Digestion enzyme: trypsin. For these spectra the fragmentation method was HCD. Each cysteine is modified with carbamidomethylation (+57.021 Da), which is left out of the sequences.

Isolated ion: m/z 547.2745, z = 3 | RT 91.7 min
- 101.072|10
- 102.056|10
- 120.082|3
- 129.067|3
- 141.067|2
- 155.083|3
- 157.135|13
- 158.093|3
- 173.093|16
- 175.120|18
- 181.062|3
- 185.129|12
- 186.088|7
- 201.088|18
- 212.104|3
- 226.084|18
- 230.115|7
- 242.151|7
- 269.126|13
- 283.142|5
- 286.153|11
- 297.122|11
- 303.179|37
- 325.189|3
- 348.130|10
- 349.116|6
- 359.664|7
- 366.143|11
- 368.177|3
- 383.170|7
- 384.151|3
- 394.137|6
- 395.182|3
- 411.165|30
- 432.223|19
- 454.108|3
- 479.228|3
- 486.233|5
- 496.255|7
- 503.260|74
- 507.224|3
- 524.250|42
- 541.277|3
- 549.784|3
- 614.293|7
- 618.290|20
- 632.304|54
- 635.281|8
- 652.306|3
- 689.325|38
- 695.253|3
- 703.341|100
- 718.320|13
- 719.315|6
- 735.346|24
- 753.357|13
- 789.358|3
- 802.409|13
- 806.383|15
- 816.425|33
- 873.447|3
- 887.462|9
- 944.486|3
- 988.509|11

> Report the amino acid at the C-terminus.
Residue: arginine (R).

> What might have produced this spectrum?
(pyro)-QNANLQTAIAEAEQR
Posterior probability: 99%

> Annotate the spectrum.
  101.072 imm(Q)
  102.056 imm(E)
  155.083 internal TA-H2O
  157.135 internal AI-CO
  158.093 y1-NH3
  173.093 internal TA
  175.120 y1
  185.129 internal AI
  186.088 internal NA
  201.088 internal AE
  212.104 internal QT-H2O
  226.084 b2
  230.115 internal QT
  242.151 internal LQ
  269.126 a3
  286.153 y2-NH3
  297.122 b3
  303.179 y2
  383.170 a4
  394.137 b4-NH3
  411.165 b4
  432.223 y3
  486.233 y4-NH3
  496.255 a5
  503.260 y4
  507.224 b5-NH3
  524.250 b5
  541.277 precursor-H2O+++
  549.784 y10-H2O++
  614.293 y5-H2O
  632.304 y5
  635.281 b6-NH3
  652.306 b6
  703.341 y6
  735.346 b7-H2O
  753.357 b7
  806.383 b8-H2O
  816.425 y7
  887.462 y8
  988.509 y9

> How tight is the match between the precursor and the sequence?
That is an error of +3.4 ppm, since the calculated m/z is 547.2727.

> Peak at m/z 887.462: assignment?
mz=887.462; ion=y8; description=the last 8 residues (AIAEAEQR), charge 1+

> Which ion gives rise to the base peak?
It is y6 at m/z 703.341: the last 6 residues (AEAEQR), charge 1+.

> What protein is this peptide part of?
Keratin, type II cytoskeletal 2 oral (KRT76, Q01546), residues 421 to 435.